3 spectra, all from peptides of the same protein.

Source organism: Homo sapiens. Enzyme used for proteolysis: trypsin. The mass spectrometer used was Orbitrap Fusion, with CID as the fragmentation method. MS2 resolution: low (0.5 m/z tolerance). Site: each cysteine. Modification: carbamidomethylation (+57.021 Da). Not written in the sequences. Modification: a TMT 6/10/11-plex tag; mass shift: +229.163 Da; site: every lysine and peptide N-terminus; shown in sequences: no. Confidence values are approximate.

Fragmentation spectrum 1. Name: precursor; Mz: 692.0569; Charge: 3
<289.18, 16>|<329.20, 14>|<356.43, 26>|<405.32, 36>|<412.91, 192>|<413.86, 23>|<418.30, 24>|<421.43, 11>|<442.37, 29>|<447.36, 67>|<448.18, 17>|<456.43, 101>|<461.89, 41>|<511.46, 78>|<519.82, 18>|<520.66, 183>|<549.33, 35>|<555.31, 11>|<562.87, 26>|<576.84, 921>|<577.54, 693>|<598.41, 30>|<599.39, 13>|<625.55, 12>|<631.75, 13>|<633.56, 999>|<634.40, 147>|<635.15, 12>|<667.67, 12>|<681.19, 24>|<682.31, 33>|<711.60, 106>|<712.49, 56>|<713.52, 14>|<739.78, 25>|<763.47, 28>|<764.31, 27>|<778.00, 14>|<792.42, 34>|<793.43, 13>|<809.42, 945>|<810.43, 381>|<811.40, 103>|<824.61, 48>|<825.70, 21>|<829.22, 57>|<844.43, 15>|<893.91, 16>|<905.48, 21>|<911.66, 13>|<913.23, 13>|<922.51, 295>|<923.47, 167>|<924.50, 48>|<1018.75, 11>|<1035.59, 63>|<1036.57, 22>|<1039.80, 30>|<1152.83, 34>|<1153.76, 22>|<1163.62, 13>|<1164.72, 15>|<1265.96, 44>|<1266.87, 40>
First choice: SPALLLSQLLPYMENR, 0.99
Peak assignments: y_6 2+ (405.32); b_6 2+ (412.91); y_3 (418.30); b_7 2+ (456.43); y_7 2+ (461.89); b_8-H2O 2+ (511.46); b_8 2+ (520.66); y_4 (549.33); b_9 2+ (576.84); b_4 (598.41); b_4 isotope (599.39); b_10 2+ (633.56); b_5 (711.60); b_12 2+ (763.47); y_6-NH3 (792.42); y_6-NH3 isotope (793.43); y_6 (809.42); y_6 isotope (810.43); b_6 (824.61); b_6 isotope (825.70); b_13 2+ (829.22); y_7-NH3 (905.48); b_7 (911.66); y_7 (922.51); y_7 isotope (923.47); y_8 (1035.59); y_8 isotope (1036.57); b_8 (1039.80); b_9 (1152.83); b_9 isotope (1153.76); y_9 (1163.62); b_10 (1265.96); b_10 isotope (1266.87)

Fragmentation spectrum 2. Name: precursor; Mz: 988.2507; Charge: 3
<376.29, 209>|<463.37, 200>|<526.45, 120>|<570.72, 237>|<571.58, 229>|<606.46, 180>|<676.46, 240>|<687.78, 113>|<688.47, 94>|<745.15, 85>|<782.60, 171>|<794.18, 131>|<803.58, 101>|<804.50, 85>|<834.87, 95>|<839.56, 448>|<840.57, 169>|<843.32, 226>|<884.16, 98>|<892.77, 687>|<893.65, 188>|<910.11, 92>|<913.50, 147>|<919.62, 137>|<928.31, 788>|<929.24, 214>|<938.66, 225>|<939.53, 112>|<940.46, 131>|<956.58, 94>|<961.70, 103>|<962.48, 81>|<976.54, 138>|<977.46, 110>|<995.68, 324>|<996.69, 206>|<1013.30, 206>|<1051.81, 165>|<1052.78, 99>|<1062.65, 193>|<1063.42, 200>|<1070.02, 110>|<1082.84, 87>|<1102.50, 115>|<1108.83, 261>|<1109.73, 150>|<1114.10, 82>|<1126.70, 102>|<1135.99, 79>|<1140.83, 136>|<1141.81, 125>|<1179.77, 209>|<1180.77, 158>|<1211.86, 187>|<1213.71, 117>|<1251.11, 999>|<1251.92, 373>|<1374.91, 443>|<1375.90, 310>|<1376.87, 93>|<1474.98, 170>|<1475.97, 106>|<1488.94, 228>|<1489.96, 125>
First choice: GAVILVSSIAAYNPVVALGVYNVSK, 0.99
Peak assignments: y_1 (376.29); y_2 (463.37); y_4 (676.46); b_13 2+ (745.15); b_6 (782.60); y_5 (839.56); y_5 isotope (840.57); b_15 2+ (843.32); b_16 2+ (892.77); b_17 2+ (928.31); y_6 (938.66); y_6 isotope (939.53); b_8 (956.58); y_7 (995.68); y_7 isotope (996.69); b_19 2+ (1013.30); b_9-H2O (1051.81); b_9-H2O isotope (1052.78); b_20 2+ (1062.65); y_8 (1108.83); y_8 isotope (1109.73); b_10 or y_20 2+ (1140.83); y_9 (1179.77); y_9 isotope (1180.77); b_11 (1211.86); b_23 2+ (1251.11); b_12 (1374.91); b_12 isotope (1375.90); y_12 (1474.98); y_12 isotope (1475.97); b_13 (1488.94); b_13 isotope (1489.96)

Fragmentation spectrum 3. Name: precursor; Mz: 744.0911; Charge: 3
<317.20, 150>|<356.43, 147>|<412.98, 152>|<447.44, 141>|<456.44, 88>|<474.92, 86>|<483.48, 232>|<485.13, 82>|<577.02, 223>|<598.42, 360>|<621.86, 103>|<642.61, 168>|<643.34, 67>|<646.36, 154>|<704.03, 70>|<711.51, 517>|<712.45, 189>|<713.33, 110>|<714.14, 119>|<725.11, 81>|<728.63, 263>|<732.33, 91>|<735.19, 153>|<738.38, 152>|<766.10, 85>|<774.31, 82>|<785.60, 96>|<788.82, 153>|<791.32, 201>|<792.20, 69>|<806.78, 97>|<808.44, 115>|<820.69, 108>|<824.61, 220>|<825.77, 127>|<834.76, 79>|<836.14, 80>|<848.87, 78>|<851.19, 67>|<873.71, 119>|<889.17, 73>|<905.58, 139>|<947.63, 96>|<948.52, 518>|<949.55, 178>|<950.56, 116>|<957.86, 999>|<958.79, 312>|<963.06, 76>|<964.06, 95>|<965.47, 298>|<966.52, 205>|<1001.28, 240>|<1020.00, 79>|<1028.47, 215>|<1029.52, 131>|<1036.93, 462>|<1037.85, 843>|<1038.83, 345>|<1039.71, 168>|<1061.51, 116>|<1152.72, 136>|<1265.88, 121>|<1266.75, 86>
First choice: SPALLLSQLLPYMENRR, 0.99
Peak assignments: b_1 (317.20); y_7 2+ (483.48); b_9 2+ (577.02); b_4 (598.42); y_11 2+ (704.03); b_5 (711.51); b_5 isotope (712.45); parent-H2O 3+ (738.38); b_6 (824.61); b_6 isotope (825.77); y_14 2+ (873.71); y_7-NH3 or y_16-H2O 2+ (948.52); y_16 2+ (957.86); y_7 (965.47); y_7 isotope (966.52); b_16 2+ (1028.47); y_8-NH3 (1061.51); b_9 (1152.72); b_10 (1265.88); b_10 isotope (1266.75)

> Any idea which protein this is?
Dehydrogenase/reductase SDR family member 2, mitochondrial (DHRS2, Q13268).

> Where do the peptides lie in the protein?
SPALLLSQLLPYMENR (148-163), SPALLLSQLLPYMENRR (148-164), GAVILVSSIAAYNPVVALGVYNVSK (165-189).

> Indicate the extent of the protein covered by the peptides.
Residue count: 42 covered of 280 total (15%).